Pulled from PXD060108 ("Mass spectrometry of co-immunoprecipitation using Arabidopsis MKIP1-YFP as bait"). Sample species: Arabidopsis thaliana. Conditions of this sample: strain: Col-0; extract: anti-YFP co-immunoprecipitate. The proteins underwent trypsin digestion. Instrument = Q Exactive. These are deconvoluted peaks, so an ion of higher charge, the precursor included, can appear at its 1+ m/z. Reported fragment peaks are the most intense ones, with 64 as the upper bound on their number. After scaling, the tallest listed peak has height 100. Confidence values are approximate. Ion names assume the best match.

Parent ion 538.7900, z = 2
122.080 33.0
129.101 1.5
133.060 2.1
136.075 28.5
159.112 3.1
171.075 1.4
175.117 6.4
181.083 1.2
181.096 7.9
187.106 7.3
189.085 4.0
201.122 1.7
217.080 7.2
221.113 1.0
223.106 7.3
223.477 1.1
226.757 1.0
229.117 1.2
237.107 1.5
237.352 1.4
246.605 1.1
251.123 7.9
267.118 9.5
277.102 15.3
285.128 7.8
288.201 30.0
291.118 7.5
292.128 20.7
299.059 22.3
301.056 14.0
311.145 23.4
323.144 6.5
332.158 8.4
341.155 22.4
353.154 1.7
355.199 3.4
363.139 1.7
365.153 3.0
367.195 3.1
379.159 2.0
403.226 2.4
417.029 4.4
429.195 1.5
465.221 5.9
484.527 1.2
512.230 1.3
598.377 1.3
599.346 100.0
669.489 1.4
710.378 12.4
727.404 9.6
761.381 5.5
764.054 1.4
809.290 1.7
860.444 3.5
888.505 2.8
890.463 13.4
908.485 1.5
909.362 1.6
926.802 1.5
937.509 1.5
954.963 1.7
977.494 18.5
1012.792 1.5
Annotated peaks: Y immonium = 136.075, a2+ = 159.112, y1+ = 175.117, b2+ = 187.106, int DL-CO = 201.122, int DL = 229.117, y2+ = 288.201, int YQ = 292.128, b3-H2O+ = 332.158, y6-H2O++ = 355.199, int SYQ = 379.159, y3+ = 403.226, y5+ = 599.346, y6-NH3+ = 710.378, y6+ = 727.404, y7+ = 890.463, y8+ = 977.494
Likeliest peptide: VSYQPVDLR, probability 0.99
Modified residues: none | Molecular formula: C48H77N13O15 | Precursor mass error: -0.7 ppm | Intensity explained: 51% | Bonds covered: 7 of 8 | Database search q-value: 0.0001 | Measured neutral mass: 1075.565 Da